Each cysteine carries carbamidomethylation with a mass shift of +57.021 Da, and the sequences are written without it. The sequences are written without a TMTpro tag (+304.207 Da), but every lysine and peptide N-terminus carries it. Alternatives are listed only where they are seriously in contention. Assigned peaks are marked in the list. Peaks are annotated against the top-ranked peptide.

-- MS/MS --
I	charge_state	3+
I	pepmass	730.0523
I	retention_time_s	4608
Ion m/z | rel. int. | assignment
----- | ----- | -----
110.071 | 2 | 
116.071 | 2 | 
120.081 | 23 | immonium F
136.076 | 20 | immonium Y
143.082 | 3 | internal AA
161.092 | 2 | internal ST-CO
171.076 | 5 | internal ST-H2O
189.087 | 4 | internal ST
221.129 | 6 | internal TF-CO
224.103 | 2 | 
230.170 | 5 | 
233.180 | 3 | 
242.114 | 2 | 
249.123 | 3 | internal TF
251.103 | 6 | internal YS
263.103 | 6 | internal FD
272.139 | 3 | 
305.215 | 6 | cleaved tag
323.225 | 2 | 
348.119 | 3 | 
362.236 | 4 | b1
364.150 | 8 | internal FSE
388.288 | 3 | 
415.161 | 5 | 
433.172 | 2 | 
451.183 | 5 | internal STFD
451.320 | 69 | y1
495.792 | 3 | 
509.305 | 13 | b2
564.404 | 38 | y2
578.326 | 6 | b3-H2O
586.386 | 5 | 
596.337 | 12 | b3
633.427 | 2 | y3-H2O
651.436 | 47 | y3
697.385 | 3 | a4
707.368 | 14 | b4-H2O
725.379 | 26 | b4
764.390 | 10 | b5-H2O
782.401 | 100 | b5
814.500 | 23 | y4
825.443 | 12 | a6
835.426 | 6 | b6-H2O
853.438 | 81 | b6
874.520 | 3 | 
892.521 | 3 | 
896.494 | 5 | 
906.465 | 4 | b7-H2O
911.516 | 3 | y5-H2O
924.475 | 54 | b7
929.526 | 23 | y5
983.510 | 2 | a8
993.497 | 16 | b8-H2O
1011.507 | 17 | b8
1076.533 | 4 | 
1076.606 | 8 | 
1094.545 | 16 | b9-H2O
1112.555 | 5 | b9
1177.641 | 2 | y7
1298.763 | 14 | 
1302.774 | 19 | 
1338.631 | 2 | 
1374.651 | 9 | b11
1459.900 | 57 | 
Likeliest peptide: GFSEGAASTFDYSLK
Chance of being right: 99%
Alternatives: none in contention
PTMs: only the fixed ones
Elemental formula: C87[13C]14H152N18[15N]4O31
Monoisotopic mass: 2187.1345 Da
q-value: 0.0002
Neutral mass: 2187.135 Da
Residues the ladder does not order: none

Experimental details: The sample material stems from Rattus norvegicus. Experimental condition: material: hippocampus; time: aged (70 weeks old at start); tmt mix: ethanol gavage and water gavage rats; fraction: 4. Protein cleavage by trypsin. The peptides were measured on Q Exactive HF.